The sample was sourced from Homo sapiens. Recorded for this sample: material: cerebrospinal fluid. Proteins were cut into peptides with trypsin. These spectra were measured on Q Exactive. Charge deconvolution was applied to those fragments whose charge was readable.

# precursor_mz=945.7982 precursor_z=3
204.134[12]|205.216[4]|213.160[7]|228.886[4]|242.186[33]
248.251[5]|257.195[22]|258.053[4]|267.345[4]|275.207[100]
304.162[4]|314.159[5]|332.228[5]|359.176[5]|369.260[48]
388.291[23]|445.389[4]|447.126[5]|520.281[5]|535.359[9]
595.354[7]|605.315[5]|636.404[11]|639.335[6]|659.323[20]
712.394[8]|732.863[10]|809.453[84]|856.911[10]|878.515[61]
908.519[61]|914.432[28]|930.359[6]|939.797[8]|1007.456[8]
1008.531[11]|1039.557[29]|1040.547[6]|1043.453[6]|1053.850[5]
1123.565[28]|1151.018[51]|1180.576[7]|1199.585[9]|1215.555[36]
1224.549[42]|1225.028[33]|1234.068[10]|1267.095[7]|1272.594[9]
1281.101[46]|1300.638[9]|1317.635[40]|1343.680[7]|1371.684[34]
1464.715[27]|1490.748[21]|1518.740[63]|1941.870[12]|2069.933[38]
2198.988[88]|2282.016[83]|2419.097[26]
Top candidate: LVRPEVDVMC(cam)TAFH(cam)DNEETFLKK
Conf.: 0.85
Other candidates: -
Modifications: carbamidomethylation on C10 and carbamidomethylation on H14
Monoisotopic mass: 2834.3731 Da
Mass error: -0.1 ppm
Explained intensity: 68%
From protein: Albumin (ALB, P02768)
Residues: 139-161
Species: Homo sapiens
Precursor neutral mass: 2834.373 Da
Explained peaks: b2 at 213.160, internal-LK at 242.186, y2-H2O at 257.195, y2 at 275.207, b3 at 369.260, y3 at 388.291, b9(2+) at 520.281, y4 at 535.359, b5 at 595.354, y5 at 636.404, y10(2+) at 659.323, y11(2+) at 732.863, b7 at 809.453, b14(2+) at 856.911, b8 at 908.519, b15(2+) at 914.432, p-H2O(3+) at 939.797, y8 at 1008.531, b9 at 1039.557, y9 at 1123.565, b19(2+) at 1151.018, b10 at 1199.585, b20-H2O(2+) at 1215.555, b20(2+) at 1224.549, y20(2+) at 1234.068, b21-NH3(2+) at 1272.594, b21(2+) at 1281.101, b11 at 1300.638, y10 at 1317.635, a12 at 1343.680, b12 at 1371.684, y11 at 1464.715, a13 at 1490.748, b13 at 1518.740, b16 at 1941.870